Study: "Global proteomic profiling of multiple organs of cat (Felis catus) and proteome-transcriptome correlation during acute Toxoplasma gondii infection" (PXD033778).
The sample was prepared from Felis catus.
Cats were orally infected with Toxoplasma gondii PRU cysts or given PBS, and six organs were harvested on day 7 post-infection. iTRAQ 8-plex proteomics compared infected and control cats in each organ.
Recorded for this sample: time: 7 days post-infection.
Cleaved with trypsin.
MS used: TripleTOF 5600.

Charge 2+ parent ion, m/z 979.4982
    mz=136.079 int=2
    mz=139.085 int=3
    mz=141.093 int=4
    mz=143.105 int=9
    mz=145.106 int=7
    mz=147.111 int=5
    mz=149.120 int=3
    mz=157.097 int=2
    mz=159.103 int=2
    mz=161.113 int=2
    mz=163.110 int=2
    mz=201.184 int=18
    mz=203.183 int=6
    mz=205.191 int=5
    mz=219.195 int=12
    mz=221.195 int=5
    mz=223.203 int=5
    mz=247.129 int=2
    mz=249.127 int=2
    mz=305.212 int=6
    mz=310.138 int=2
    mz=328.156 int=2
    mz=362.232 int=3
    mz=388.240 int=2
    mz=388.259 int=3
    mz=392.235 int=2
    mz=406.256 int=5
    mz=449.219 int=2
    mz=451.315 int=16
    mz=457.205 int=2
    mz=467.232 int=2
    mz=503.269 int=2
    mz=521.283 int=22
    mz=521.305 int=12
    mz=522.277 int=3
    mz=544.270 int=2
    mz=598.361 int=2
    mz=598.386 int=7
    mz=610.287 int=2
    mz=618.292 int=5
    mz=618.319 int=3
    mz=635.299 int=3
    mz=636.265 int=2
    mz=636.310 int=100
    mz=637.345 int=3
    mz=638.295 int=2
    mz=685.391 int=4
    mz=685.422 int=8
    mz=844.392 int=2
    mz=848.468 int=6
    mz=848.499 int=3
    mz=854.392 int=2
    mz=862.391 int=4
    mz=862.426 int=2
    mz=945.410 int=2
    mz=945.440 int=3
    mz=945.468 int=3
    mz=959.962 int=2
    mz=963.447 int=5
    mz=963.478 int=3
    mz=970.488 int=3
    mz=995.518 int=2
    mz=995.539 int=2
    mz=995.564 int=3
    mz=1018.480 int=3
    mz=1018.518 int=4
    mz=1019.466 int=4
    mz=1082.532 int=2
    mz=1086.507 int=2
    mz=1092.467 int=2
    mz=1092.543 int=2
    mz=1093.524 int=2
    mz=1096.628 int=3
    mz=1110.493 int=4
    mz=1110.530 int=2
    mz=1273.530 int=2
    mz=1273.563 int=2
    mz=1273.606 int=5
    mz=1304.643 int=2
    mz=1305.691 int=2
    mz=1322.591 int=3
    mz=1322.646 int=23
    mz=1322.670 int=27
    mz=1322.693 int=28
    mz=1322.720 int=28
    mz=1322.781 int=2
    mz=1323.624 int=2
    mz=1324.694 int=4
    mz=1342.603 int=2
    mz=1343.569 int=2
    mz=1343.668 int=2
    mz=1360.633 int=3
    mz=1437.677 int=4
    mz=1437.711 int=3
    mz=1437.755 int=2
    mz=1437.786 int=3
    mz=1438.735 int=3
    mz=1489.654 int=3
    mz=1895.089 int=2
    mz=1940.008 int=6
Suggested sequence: [iTRAQ8plex]-TDDPETFYSFK[iTRAQ8plex]
Chance of being right: 99%
Mods: an iTRAQ 8-plex tag on the N-terminus and an iTRAQ 8-plex tag on K11
Chemical formula: C76[13C]14H132N18[15N]2O28
Mass error: -5.7 ppm
Explained intensity: 44%
Backbone bonds with an ion: 9 of 10
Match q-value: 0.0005
Protein: Cystatin kininogen-type domain-containing protein (KNG1, A0ABI7ZEX4)
Species: Felis catus
Peaks accounted for:
636.310 → b3
1322.693 → y8
521.283 → b2
451.315 → y1
685.422 → y3
598.386 → y2
305.212 → tag ion
848.468 → y4
406.256 → b1
1273.606 → b8
963.447 → b6
618.292 → b3-H2O
1489.654 → b10-H2O
1437.711 → y9
945.440 → b6-H2O
970.488 → parent-H2O++
1360.633 → b9
1342.603 → b9-H2O
862.426 → b5
1110.530 → b7
136.079 → Y immonium
503.269 → b2-H2O
844.392 → b5-H2O
1305.691 → y8-NH3
995.539 → y5